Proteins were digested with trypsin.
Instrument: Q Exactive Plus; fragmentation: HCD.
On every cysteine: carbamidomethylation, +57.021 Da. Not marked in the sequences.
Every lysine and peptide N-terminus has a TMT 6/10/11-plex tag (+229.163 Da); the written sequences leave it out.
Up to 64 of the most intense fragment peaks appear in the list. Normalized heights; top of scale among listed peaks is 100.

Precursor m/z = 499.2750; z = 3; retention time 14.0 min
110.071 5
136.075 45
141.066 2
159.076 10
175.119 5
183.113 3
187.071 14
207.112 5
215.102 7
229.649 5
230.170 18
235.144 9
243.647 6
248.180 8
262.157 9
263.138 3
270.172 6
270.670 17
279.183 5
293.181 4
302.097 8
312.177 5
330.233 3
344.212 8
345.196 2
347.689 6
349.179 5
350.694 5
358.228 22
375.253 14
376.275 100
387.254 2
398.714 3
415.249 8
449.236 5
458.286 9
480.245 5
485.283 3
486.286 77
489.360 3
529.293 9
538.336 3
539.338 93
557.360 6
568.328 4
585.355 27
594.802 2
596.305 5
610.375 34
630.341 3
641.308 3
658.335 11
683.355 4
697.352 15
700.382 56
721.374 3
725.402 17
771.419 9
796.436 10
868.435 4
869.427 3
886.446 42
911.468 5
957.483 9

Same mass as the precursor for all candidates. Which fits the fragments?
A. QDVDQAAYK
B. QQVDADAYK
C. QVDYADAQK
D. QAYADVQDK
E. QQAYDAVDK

Chosen: B (QQVDADAYK).

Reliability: high
What each peak is:
376.275 → y1
539.338 → y2
486.286 → b2
700.382 → b4
136.075 → imm(Y)
886.446 → b6
610.375 → y3
585.355 → b3
358.228 → b1
230.170 → cleaved tag
725.402 → y4
187.071 → int DA
159.076 → int DA-CO
796.436 → y5
957.483 → b7
771.419 → b5
302.097 → int DAD
215.102 → int VD
557.360 → a3
270.172 → y2²⁺
911.468 → y6
683.355 → b4-NH3
568.328 → b3-NH3
868.435 → b6-H2O
330.233 → a1
869.427 → b6-NH3